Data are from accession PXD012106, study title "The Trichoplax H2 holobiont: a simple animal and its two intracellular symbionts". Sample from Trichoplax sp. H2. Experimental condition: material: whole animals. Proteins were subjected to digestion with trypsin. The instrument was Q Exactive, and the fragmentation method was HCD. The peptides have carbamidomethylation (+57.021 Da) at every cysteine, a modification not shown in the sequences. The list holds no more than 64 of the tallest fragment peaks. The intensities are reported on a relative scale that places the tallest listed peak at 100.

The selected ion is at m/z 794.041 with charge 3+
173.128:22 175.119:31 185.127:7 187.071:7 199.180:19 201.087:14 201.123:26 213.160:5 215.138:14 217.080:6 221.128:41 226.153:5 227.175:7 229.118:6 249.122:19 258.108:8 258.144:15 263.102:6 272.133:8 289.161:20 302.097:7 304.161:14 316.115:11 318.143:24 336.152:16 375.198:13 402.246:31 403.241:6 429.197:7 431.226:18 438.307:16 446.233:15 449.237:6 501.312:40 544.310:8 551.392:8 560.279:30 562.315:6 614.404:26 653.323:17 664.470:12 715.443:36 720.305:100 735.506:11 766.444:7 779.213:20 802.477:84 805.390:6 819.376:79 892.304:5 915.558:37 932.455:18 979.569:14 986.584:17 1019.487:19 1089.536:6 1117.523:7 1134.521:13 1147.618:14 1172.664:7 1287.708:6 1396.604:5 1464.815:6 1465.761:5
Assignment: TFSLISAYTDFDSLVCNAAER
How sure: confident
Molecular formula: C104H158N26O36S | Calculated monoisotopic mass: 2379.1053 Da | Intensity explained: 51% | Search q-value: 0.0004 | From protein: hydroxymethylbilane synthase (TRIADDRAFT_56012, B3RTQ8) | Position in protein: 182-202 | Precursor neutral mass: 2379.101 Da | Residues whose order the peaks leave open: T1-F2, S6-T9, D10-F11
Ions assigned:
- 175.12: y1
- 304.16: y2
- 375.20: y3
- 446.23: y4
- 560.28: y5
- 720.31: y6
- 819.38: y7
- 932.46: y8
- 1019.49: y9
- 1134.52: y10
- 1396.60: y12
- 249.12: b2
- 336.15: b3
- 449.24: b4
- 562.32: b5
- 272.13: y5-17^2
- 318.14: b3-18
- 431.23: b4-18
- 544.31: b5-18
- 221.13: a2
- 173.13: int SL-28
- 199.18: int LI-28
- 201.09: int AE
- 201.12: int SL
- 213.16: int LV
- 217.08: int TD
- 227.18: int LI
- 263.10: int DF
Likely co-fragmented peptide: KPLVIIAEDIDGEALSTLVLNR (3+), giving b2 226.15, y2 289.16, y3 402.25, b4 438.31, y4 501.31, b5 551.39, b6 664.47, y6 715.44, b7 735.51, y7 802.48, y8 915.56, y11 1172.66